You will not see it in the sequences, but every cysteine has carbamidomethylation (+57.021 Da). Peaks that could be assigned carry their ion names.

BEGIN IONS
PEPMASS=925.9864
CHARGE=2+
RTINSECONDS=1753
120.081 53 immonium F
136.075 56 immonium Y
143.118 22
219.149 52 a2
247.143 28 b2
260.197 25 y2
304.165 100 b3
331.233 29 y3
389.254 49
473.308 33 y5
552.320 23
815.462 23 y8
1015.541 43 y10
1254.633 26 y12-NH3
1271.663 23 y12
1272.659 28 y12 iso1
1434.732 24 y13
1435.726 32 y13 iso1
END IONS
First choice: FVGLYQQAENLDAAALK
Confidence in the match: secure
Precursor mass error: +0.5 ppm
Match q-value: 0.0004
Neutral mass: 1849.958 Da
Stretches of unproven order: F1-V2, A8-E9, N10-D12, L16-K17

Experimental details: Experimental condition: material: biological traces on historical clothing; extract: SDS-PAGE single band, trypsin digest. Digest: trypsin. Data acquired on Orbitrap Astral.